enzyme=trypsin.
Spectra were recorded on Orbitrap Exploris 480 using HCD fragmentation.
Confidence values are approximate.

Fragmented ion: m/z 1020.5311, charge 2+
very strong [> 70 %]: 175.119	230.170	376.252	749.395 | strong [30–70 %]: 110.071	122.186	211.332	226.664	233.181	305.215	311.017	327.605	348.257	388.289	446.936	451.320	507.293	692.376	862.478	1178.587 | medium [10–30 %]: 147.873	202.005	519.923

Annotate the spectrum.
451.320  y1 +K[TMTpro]
1178.587  y7
376.252  b1 +[TMTpro]-A
507.293  b2 +M
692.376  b4 +GQ
749.395  b5 +G
862.478  b6 +L
348.257  a1
305.215  whole tag

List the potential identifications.
1) [TMTpro]-AMGQGLPDEEQEK[TMTpro] (99%)

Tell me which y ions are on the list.
y1 and y7.

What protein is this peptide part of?
Ribosomal biogenesis protein LAS1L (LAS1L, Q9Y4W2), residues 487 to 499.